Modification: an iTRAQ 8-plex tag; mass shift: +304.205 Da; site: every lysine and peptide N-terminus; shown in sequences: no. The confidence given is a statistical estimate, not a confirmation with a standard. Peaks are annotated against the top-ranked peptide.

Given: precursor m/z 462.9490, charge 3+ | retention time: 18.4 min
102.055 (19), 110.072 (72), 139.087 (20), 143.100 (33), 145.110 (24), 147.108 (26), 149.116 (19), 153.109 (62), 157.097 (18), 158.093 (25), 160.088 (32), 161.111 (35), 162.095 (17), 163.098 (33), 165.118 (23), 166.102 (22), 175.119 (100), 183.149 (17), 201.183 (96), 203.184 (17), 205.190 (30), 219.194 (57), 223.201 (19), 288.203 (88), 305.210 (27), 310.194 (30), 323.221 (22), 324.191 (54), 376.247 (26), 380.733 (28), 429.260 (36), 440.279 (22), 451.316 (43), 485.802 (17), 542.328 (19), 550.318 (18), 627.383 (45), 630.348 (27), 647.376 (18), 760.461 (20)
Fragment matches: 102.055 = imm E | 158.093 = y1-NH3 | 175.119 = y1 | 288.203 = y2 | 305.210 = whole tag | 324.191 = b3 2+ | 380.733 = b4 2+ | 429.260 = b5 2+ | 485.802 = b6 2+ | 550.318 = b7 2+ | 627.383 = y5 | 630.348 = b3-NH3 | 647.376 = b3 | 760.461 = b4
Possible sequences:
1) RGEIPLELR | 99%
Monoisotopic mass: 1385.8298 Da; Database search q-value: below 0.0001; Residues whose order the peaks leave open: R1-E3

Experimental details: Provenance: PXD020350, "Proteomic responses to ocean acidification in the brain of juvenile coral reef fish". Sample species: Acanthochromis polyacanthus. The study examines how elevated CO2 (short-term, long-term developmental and inter-generational exposure) affects the brain proteome of 5-week-old juvenile spiny damselfish whose parents were either behaviourally sensitive or tolerant to elevated CO2. Pools of three brains per treatment and parental phenotype were labelled with iTRAQ 8-plex, giving two experiments (two family lines) each mixing four CO2 treatments for two parental phenotypes. Sample conditions: material: whole brain; time: juvenile, 5 weeks old; extract: protein, tryptic peptides, SCX fractionated; mixed channels: control and elevated CO2 (short-term, long-term, inter-generational) for sensitive and tolerant parental phenotypes. Proteins were cut into peptides with trypsin. Acquisition was done on Q Exactive HF.